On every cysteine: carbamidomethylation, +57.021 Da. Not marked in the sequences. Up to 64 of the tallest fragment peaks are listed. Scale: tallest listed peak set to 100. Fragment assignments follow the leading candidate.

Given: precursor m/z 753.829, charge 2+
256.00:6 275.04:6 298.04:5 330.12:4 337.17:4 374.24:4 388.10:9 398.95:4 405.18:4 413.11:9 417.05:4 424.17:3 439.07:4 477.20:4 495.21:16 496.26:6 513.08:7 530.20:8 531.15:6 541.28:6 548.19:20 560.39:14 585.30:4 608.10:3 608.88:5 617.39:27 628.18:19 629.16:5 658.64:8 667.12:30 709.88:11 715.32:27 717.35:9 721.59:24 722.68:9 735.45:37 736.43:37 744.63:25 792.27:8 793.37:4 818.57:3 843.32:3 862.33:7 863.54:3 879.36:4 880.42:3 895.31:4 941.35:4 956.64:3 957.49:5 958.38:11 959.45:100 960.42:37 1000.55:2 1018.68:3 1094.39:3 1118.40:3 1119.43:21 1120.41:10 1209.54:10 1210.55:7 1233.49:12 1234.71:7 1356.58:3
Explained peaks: y2 +M[+15.9949]K[+4.0251] (298.04), y3 +D (413.11), y4 +Q (541.28), y6 +SS (715.32), y8 +PF (959.45), y9 +C (1119.43), y9^2 (560.39), y10 +N (1233.49), y10^2 (617.39), y11^2 +V (667.12), b4 (388.10), b5 +C (548.19), b7 +PF (792.27), b8 +S (879.36), b10 +SQ (1094.39), b11 +D (1209.54), b12 +M[+15.9949] (1356.58), y8-18 (941.35), b5-18 (530.20), y5 or b6-17 (628.18), precursor-18^2 (744.63), b7 iso1 (793.37), y8 iso1 (960.42), y9 iso1 (1120.41), b11 iso1 (1210.55)
ID: SSVNCPFSSQDM[+15.9949]K[+4.0251]
Probability: 0.99
Mods: oxidation on M12 and a SILAC label on K13
Calculated monoisotopic mass: 1505.6428 Da
Bond coverage: 10 of 12
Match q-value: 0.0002
Source protein: ATP-dependent RNA helicase A (DHX9, Q08211)
Position in protein: 1025-1037
Species: Homo sapiens
Measured neutral mass: 1505.643 Da
Stretches of unproven order: P6-F7

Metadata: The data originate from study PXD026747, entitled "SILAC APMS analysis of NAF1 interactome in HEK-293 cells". Derived from Homo sapiens. Conditions of this sample: strain: Flp-In T-REx 293; material: cells; time: 3 h induction. Protein digestion was performed with trypsin. Instrument = LTQ Orbitrap Elite. The fragment scans are low resolution (about ±0.5 m/z).